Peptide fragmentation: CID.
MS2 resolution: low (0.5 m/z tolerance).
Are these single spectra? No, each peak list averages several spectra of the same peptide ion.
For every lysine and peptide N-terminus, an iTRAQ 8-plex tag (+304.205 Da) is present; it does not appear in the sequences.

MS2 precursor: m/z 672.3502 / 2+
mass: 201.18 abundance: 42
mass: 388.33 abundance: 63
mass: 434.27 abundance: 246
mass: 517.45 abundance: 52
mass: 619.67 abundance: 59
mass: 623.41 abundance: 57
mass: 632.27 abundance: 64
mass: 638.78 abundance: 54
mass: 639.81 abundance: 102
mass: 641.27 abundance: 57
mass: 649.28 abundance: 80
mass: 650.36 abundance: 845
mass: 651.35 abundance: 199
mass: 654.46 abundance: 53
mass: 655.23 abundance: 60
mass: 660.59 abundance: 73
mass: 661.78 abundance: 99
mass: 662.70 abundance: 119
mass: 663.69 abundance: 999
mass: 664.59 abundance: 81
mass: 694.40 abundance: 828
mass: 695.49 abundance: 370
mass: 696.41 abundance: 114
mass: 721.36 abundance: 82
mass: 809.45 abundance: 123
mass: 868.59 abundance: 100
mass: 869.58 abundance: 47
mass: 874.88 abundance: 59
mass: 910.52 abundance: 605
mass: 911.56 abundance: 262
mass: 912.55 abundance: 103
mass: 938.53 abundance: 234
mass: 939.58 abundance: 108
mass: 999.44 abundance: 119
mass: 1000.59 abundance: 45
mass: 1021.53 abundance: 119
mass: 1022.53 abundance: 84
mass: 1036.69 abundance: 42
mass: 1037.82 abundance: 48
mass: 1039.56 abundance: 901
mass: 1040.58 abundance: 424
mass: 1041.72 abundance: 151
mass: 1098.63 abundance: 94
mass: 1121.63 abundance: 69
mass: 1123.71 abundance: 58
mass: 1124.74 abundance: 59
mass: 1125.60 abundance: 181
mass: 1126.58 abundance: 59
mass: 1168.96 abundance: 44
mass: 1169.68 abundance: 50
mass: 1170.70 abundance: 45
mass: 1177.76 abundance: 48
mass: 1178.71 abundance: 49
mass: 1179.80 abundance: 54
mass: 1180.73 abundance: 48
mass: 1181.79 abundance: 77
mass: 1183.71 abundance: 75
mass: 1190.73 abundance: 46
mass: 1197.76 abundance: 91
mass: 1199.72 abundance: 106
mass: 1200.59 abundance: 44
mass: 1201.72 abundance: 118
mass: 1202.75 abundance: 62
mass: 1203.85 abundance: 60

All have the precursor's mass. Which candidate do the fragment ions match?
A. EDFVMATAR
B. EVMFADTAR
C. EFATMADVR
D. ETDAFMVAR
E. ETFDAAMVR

Choice D (ETDAFMVAR). How many b and y ions does each candidate match? 5 for A, 5 for B, 3 for C, 11 for D and 7 for E.

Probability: 0.99
Fragment assignments:
mz,ion
434.27,b1
517.45,b2-H2O
623.41,y5
632.27,b3-H2O
650.36,b3
651.35,b3 M+1
663.69,parent-H2O^2
694.40,y6
695.49,y6 M+1
721.36,b4
809.45,y7
868.59,b5
869.58,b5 M+1
910.52,y8
911.56,y8 M+1
999.44,b6
1000.59,b6 M+1
1098.63,b7
1169.68,b8
1170.70,b8 M+1